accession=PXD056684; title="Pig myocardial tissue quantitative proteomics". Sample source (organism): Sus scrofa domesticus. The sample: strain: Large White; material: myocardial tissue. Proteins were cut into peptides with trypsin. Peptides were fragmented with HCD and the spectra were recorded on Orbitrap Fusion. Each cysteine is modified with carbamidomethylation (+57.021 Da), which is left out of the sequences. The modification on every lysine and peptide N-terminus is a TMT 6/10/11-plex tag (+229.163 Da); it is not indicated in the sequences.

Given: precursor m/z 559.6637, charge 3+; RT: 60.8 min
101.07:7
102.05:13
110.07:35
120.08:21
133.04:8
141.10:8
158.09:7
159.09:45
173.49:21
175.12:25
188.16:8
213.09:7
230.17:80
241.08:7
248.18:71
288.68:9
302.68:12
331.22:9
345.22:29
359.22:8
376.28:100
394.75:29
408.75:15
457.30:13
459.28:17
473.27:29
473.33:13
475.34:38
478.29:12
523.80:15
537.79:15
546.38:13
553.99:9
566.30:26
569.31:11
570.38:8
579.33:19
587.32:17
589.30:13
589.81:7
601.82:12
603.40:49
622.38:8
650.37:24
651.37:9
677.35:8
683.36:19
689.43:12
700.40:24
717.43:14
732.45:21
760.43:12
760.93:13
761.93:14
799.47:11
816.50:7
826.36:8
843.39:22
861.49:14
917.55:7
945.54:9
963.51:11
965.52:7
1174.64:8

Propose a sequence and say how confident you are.
* RMSLVEEGAVK: almost certain, 99%

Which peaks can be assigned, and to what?
376.28 -> y1 | 475.34 -> y2 | 546.38 -> y3 | 603.40 -> y4 | 732.45 -> y5 | 861.49 -> y6 | 302.68 -> b3 2+ | 717.43 -> b4 | 359.22 -> b4 2+ | 816.50 -> b5 | 408.75 -> b5 2+ | 945.54 -> b6 | 473.27 -> b6 2+ | 537.79 -> b7 2+ | 566.30 -> b8 2+ | 601.82 -> b9 2+ | 587.32 -> b3-NH3 | 700.40 -> b4-NH3 | 799.47 -> b5-NH3 | 689.43 -> a4 | 917.55 -> a6 | 102.05 -> Imm-E | 230.17 -> cleaved tag